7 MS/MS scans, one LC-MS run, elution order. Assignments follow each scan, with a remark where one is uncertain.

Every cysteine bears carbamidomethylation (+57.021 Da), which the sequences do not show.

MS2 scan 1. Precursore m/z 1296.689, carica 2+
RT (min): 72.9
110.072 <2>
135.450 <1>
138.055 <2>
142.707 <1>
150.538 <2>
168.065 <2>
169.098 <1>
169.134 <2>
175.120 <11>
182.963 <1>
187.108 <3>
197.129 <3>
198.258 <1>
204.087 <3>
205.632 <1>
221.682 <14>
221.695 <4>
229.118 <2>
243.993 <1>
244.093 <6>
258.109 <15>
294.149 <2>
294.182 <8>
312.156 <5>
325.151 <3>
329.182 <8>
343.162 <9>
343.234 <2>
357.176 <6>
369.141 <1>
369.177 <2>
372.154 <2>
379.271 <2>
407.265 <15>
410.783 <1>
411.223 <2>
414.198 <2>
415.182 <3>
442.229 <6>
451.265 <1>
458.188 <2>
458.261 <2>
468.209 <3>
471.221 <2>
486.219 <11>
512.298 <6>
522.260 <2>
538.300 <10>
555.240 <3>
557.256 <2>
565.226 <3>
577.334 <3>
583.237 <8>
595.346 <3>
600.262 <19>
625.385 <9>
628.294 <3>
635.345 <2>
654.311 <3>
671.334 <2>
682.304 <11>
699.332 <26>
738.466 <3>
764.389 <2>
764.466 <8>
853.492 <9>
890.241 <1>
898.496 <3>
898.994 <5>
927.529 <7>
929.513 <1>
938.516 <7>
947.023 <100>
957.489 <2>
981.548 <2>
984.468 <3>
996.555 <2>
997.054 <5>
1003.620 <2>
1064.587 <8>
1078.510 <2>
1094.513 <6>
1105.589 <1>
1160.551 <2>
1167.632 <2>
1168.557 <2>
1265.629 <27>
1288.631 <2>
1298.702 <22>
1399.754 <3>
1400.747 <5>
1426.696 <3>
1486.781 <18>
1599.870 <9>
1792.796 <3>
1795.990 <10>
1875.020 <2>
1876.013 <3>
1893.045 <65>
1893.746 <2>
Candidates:
1. AADVENVPPVISTPHHYLISIYR picked at isotope +1 | high
Source protein: AP-3 complex subunit mu-1 (AP3M1, Q9Y2T2)
Neutral mass: 2591.363 Da (M+1 peak)
Peak labels: 175.120 = y(1) +R; 451.265 = y(3) +IY; 538.300 = y(4) +S; 764.466 = y(6) +LI; 927.529 = y(7) +Y; 1064.587 = y(8) +H; 1298.702 = y(10) +PH; 1399.754 = y(11) +T; 1486.781 = y(12) +S; 1599.870 = y(13) +I; 1795.990 = y(15) +PV; 898.496 = y(15)^2; 1893.045 = y(16) +P; 947.023 = y(16)^2; 996.555 = y(17)^2 +V; 1167.632 = y(20)^2 +VEN; 258.109 = b(3) +AAD; 357.176 = b(4) +V; 486.219 = b(5) +E; 600.262 = b(6) +N; 699.332 = b(7) +V; 1105.589 = b(11); 764.389 = b(15)^2; 1875.020 = y(16)-H2O; 1876.013 = y(16)-NH3; 938.516 = y(16)-NH3^2; 468.209 = b(5)-H2O; 583.237 = b(6)-NH3; 682.304 = b(7)-NH3; 329.182 = a(4); 671.334 = a(7); 169.134 = internal VP-CO; 197.129 = internal VP; 229.118 = internal VE; 244.093 = internal EN; 294.182 = internal VPP; 325.151 = internal VEN-H2O; 343.162 = internal VEN; 407.265 = internal PPVI; 415.182 = internal ADVE; 442.229 = internal VENV; 458.188 = internal DVEN; 595.346 = internal PPVIST; 110.072 = imm. H; 898.994 = y(15)^2+i; 997.054 = y(17)^2+i; 1400.747 = y(11)+i

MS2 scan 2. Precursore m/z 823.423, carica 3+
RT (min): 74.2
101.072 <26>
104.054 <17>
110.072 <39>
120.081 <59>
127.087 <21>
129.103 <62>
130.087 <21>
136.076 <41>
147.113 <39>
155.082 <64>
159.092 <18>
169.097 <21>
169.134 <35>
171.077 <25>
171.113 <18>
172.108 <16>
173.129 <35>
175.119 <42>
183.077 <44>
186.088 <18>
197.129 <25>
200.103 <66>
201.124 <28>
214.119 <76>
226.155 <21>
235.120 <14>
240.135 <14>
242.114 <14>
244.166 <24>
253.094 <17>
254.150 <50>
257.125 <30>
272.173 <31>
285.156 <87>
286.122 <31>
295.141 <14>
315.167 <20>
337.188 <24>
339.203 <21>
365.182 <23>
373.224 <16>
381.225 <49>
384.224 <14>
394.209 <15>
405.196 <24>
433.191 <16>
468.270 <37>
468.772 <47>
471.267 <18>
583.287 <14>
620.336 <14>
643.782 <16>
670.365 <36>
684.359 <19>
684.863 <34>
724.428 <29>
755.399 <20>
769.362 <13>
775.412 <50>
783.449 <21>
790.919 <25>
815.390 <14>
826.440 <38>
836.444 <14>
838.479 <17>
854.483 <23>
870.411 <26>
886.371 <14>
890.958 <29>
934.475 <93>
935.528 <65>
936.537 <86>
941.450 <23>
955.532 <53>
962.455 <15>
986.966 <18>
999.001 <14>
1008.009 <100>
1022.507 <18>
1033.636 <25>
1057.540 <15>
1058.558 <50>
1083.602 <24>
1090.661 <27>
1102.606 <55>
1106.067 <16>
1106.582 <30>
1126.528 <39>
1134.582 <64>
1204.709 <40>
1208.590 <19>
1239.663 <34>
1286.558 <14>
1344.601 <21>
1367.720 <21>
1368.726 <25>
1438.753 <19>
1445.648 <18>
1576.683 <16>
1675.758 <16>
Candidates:
1. AQGPVFSEAAAAQHFTALAQAQPR picked at isotope +1 | high
Source protein: Protein Shroom2 (SHROOM2, Q13796)
Neutral mass: 2467.247 Da (M+1 peak)
Peak labels: 175.119 = y(1) +R; 272.173 = y(2) +P; 471.267 = y(4) +AQ; 670.365 = y(6) +AQ; 783.449 = y(7) +L; 854.483 = y(8) +A; 955.532 = y(9) +T; 1102.606 = y(10) +F; 1239.663 = y(11) +H; 620.336 = y(11)^2; 1367.720 = y(12) +Q; 684.359 = y(12)^2; 1438.753 = y(13) +A; 755.399 = y(14)^2 +A; 790.919 = y(15)^2 +A; 826.440 = y(16)^2 +A; 890.958 = y(17)^2 +E; 934.475 = y(18)^2 +S; 1008.009 = y(19)^2 +F; 1057.540 = y(20)^2 +V; 1106.067 = y(21)^2 +P; 1134.582 = y(22)^2 +G; 200.103 = b(2) +AQ; 257.125 = b(3) +G; 999.001 = b(20)^2; 183.077 = b(2)-NH3; 583.287 = b(6)-NH3; 172.108 = a(2); 214.119 = internal AAA; 254.150 = internal GPV; 285.156 = internal AAAA; 384.224 = internal ALAQ; 101.072 = imm. Q; 110.072 = imm. H; 120.081 = imm. F; 684.863 = y(12)^2+i; 1368.726 = y(12)+i

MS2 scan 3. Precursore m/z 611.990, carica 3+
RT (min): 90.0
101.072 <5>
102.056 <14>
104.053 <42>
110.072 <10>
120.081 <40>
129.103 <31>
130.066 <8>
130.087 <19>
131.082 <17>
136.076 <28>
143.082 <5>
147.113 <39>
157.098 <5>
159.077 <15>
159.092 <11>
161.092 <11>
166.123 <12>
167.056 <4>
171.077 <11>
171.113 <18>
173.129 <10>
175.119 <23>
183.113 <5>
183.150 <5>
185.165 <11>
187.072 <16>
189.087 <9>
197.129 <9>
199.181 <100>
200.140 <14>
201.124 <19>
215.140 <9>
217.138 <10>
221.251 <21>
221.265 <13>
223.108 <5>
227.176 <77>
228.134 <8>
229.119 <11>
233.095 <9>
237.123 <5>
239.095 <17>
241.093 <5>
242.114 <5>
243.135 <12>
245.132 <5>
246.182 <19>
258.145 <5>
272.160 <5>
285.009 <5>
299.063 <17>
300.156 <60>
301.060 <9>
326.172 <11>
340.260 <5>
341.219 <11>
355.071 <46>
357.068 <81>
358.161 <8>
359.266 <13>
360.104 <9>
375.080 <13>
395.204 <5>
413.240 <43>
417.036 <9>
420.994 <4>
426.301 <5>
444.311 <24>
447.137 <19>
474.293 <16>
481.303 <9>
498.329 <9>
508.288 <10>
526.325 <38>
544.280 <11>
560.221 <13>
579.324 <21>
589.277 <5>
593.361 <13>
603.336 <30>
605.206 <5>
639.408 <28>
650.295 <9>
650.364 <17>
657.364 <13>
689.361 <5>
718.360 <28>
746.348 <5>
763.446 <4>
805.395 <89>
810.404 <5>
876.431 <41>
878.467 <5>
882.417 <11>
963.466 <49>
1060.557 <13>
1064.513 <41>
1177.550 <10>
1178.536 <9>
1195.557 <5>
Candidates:
1. ILIGELMTSASDEDLVK | very high
Source protein: DENN domain-containing protein 5B (DENND5B, Q6ZUT9)
Neutral mass: 1832.948 Da
Peak labels: 147.113 = y(1) +K; 246.182 = y(2) +V; 359.266 = y(3) +L; 474.293 = y(4) +D; 603.336 = y(5) +E; 718.360 = y(6) +D; 805.395 = y(7) +S; 876.431 = y(8) +A; 963.466 = y(9) +S; 1064.513 = y(10) +T; 1195.557 = y(11) +M; 227.176 = b(2) +IL; 340.260 = b(3) +I; 526.325 = b(5) +GE; 639.408 = b(6) +L; 129.103 = y(1)-H2O; 130.087 = y(1)-NH3; 1177.550 = y(11)-H2O; 1178.536 = y(11)-NH3; 589.277 = y(11)-H2O^2; 199.181 = a(2); 498.329 = a(5); 300.156 = internal IGE; 358.161 = internal EDL; 360.104 = internal DED; 413.240 = internal LIGE; 447.137 = internal SDED; 102.056 = imm. E; 104.053 = imm. M

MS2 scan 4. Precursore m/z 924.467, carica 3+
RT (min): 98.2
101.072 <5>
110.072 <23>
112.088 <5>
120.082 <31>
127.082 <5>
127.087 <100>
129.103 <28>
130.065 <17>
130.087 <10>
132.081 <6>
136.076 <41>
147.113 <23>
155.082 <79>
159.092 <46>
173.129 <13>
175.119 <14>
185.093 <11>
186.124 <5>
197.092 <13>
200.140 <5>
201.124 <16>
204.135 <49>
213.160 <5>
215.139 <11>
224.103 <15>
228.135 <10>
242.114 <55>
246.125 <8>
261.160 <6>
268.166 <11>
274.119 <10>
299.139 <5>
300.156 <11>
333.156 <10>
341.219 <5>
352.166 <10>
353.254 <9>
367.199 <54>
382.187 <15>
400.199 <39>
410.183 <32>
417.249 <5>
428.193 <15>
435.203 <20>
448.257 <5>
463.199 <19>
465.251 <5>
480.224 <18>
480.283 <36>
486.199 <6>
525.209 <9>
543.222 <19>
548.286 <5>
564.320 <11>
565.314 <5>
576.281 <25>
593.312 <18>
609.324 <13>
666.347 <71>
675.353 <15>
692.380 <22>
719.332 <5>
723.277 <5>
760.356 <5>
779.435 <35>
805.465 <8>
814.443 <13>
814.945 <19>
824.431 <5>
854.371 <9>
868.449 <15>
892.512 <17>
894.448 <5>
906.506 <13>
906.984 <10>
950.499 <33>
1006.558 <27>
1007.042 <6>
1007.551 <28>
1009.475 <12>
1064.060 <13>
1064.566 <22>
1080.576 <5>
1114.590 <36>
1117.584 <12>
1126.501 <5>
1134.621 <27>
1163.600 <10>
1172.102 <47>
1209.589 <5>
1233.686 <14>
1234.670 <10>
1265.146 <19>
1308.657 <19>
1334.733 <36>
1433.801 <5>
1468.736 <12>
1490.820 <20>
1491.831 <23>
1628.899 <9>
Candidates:
1. GPSWDTNLSGQHGVTVQNLLGELYGK picked at isotope +1 | high
Source protein: Phosphorylase b kinase regulatory subunit alpha, liver isoform (PHKA2, P46019)
Neutral mass: 2770.379 Da (M+1 peak)
Peak labels: 147.113 = y(1) +K; 204.135 = y(2) +G; 367.199 = y(3) +Y; 480.283 = y(4) +L; 609.324 = y(5) +E; 666.347 = y(6) +G; 779.435 = y(7) +L; 892.512 = y(8) +L; 1006.558 = y(9) +N; 1134.621 = y(10) +Q; 1233.686 = y(11) +V; 1334.733 = y(12) +T; 1433.801 = y(13) +V; 1490.820 = y(14) +G; 814.443 = y(15)^2 +H; 906.984 = y(17)^2 +GQ; 950.499 = y(18)^2 +S; 1007.042 = y(19)^2 +L; 1064.060 = y(20)^2 +N; 1114.590 = y(21)^2 +T; 1172.102 = y(22)^2 +D; 1265.146 = y(23)^2 +W; 1308.657 = y(24)^2 +S; 155.082 = b(2) +GP; 242.114 = b(3) +S; 428.193 = b(4) +W; 543.222 = b(5) +D; 129.103 = y(1)-H2O; 130.087 = y(1)-NH3; 186.124 = y(2)-H2O; 1117.584 = y(10)-NH3; 1163.600 = y(22)-NH3^2; 224.103 = b(3)-H2O; 410.183 = b(4)-H2O; 525.209 = b(5)-H2O; 854.371 = b(8)-NH3; 760.356 = b(15)-H2O^2; 127.087 = a(2); 400.199 = a(4); 173.129 = internal LS-CO; 185.093 = internal PS; 200.140 = internal NL-CO; 201.124 = internal LS; 228.135 = internal NL; 246.125 = internal SW-CO; 274.119 = internal SW; 300.156 = internal LGE; 341.219 = internal NLL; 486.199 = internal PSWD; 101.072 = imm. Q; 110.072 = imm. H; 136.076 = imm. Y; 159.092 = imm. W; 814.945 = y(15)^2+i; 1007.551 = y(19)^2+i; 1064.566 = y(20)^2+i; 1491.831 = y(14)+i

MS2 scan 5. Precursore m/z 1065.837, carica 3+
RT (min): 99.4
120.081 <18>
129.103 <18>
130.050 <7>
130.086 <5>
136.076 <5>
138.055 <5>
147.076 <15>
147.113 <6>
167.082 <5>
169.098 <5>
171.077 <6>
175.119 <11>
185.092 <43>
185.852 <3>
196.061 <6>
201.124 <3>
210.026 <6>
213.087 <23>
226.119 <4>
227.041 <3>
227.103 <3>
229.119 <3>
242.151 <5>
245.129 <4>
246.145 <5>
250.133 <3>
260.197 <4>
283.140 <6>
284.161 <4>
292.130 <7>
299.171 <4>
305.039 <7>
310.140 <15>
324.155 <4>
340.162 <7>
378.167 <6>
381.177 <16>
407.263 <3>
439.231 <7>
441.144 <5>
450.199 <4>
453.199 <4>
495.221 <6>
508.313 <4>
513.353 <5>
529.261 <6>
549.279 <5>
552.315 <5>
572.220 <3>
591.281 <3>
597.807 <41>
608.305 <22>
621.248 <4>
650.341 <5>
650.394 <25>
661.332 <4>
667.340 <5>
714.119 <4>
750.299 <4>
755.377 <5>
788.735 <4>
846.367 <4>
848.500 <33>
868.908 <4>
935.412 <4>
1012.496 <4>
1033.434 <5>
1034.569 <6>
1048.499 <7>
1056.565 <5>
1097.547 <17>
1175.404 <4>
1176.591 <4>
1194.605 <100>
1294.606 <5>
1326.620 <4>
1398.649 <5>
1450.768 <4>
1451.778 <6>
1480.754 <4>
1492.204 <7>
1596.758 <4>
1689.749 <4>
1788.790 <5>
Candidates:
1. DPPANLFEDMDLNKDGEVPPEEFSTFIK picked at isotope +1 | moderate
2. DPPANLFEDMDLN[Deamidated]KDGEVPPEEFSTFIK | very low
Source protein: Peptidyl-prolyl cis-trans isomerase FKBP10 (FKBP10, Q96AY3)
Neutral mass: 3194.489 Da (M+1 peak)
Peak labels (best match): 147.113 = y(1) +K; 260.197 = y(2) +I; 407.263 = y(3) +F; 508.313 = y(4) +T; 1097.547 = y(9); 549.279 = y(9)^2; 1194.605 = y(10) +P; 597.807 = y(10)^2; 213.087 = b(2) +DP; 310.140 = b(3) +P; 381.177 = b(4) +A; 495.221 = b(5) +N; 608.305 = b(6) +L; 755.377 = b(7) +F; 129.103 = y(1)-H2O; 130.086 = y(1)-NH3; 246.145 = y(4)-NH3^2; 1176.591 = y(10)-H2O; 1398.649 = y(24)-H2O^2; 292.130 = b(3)-H2O; 591.281 = b(6)-NH3; 185.092 = a(2); 169.098 = internal PA; 201.124 = internal DL-CO; 227.103 = internal PE; 229.119 = internal DL; 283.140 = internal PAN; 299.171 = internal ANL; 324.155 = internal PPE; 453.199 = internal PPEE; 120.081 = imm. F

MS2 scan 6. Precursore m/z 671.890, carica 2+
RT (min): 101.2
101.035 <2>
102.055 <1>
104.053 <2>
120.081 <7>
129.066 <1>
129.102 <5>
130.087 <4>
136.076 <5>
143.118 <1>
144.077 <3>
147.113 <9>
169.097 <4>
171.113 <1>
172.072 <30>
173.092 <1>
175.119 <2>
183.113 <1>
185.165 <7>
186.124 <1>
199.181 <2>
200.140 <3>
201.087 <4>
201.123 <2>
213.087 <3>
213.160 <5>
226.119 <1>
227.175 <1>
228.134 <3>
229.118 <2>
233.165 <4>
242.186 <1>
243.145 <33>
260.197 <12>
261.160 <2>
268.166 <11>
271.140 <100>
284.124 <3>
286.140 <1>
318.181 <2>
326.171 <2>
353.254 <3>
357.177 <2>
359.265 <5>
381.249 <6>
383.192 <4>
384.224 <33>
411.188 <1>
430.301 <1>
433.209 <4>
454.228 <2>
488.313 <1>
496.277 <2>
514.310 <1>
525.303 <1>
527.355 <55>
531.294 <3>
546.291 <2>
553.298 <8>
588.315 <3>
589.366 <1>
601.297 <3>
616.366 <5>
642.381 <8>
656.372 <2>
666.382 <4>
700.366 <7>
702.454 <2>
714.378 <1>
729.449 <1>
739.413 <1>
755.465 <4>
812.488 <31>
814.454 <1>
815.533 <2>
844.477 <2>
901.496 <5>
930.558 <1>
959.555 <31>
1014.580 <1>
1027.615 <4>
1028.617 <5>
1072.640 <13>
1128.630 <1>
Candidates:
1. [Carbamyl]-GAVLFGLDPAVIK | very high
Source protein: Heat shock 70 kDa protein 12A (HSPA12A, O43301)
Neutral mass: 1341.765 Da
Peak labels: 147.113 = y(1) +K; 260.197 = y(2) +I; 359.265 = y(3) +V; 430.301 = y(4) +A; 527.355 = y(5) +P; 642.381 = y(6) +D; 755.465 = y(7) +L; 812.488 = y(8) +G; 959.555 = y(9) +F; 1072.640 = y(10) +L; 101.035 = b(1) +[Carbamyl]-G; 172.072 = b(2) +A; 271.140 = b(3) +V; 384.224 = b(4) +L; 531.294 = b(5) +F; 588.315 = b(6) +G; 129.102 = y(1)-H2O; 130.087 = y(1)-NH3; 242.186 = y(2)-H2O; 144.077 = a(2); 243.145 = a(3); 143.118 = internal AV-CO; 169.097 = internal PA; 171.113 = internal AV; 185.165 = internal VL-CO; 201.123 = internal LD-CO; 213.087 = internal DP; 213.160 = internal VL; 229.118 = internal LD; 233.165 = internal LF-CO; 261.160 = internal LF; 268.166 = internal PAV; 284.124 = internal DPA; 286.140 = internal GLD; 318.181 = internal LFG; 326.171 = internal LDP; 381.249 = internal PAVI; 383.192 = internal GLDP; 433.209 = internal FGLD; 120.081 = imm. F

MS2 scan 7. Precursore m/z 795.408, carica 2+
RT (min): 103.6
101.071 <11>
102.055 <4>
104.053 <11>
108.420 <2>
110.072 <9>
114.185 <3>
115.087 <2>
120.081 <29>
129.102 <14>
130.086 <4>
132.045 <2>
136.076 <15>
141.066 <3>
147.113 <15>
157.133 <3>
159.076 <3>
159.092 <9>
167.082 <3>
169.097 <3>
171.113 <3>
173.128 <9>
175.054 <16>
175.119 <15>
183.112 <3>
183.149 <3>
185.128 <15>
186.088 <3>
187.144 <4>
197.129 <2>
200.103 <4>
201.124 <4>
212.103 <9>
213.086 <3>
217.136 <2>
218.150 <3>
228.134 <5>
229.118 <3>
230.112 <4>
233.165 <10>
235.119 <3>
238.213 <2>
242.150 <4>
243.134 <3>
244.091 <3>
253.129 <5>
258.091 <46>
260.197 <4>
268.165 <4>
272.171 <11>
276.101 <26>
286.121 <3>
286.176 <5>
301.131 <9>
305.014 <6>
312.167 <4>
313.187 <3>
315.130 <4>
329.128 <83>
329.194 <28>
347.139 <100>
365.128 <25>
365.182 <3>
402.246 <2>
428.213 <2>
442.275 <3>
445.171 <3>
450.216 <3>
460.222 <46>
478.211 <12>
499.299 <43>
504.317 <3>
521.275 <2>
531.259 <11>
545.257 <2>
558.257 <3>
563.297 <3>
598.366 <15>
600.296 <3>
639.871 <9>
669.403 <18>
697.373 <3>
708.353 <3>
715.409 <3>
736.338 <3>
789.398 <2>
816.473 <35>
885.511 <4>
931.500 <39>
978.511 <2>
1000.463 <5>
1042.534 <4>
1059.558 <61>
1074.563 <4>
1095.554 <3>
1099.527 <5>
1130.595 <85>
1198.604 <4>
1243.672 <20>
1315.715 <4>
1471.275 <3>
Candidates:
1. [Carbamyl]-MTALAQDFAVGLGPR | very high
Source protein: Carnitine O-palmitoyltransferase 1, liver isoform (CPT1A, P50416)
Neutral mass: 1588.801 Da
Peak labels: 175.119 = y(1) +R; 272.171 = y(2) +P; 329.194 = y(3) +G; 442.275 = y(4) +L; 499.299 = y(5) +G; 598.366 = y(6) +V; 669.403 = y(7) +A; 816.473 = y(8) +F; 931.500 = y(9) +D; 1059.558 = y(10) +Q; 1130.595 = y(11) +A; 1243.672 = y(12) +L; 175.054 = b(1) +[Carbamyl]-M; 276.101 = b(2) +T; 347.139 = b(3) +A; 460.222 = b(4) +L; 531.259 = b(5) +A; 312.167 = y(3)-NH3; 1042.534 = y(10)-NH3; 521.275 = y(10)-H2O^2; 258.091 = b(2)-H2O; 329.128 = b(3)-H2O; 157.133 = internal AL-CO; 171.113 = internal AV; 185.128 = internal AL; 200.103 = internal AQ; 228.134 = internal AVG; 244.091 = internal QD; 268.165 = internal LGP; 286.176 = internal TAL; 313.187 = internal LAQ; 315.130 = internal AQD; 428.213 = internal LAQD; 101.071 = imm. Q; 104.053 = imm. M; 120.081 = imm. F

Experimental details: Taxon: Homo sapiens. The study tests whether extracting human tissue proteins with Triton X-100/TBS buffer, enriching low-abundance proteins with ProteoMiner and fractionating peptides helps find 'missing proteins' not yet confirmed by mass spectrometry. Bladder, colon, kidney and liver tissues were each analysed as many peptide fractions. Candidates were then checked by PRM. The sample: material: kidney tissue; method: LC-MS/MS, Q Exactive HF. Protease used: trypsin. Fragmentation: HCD.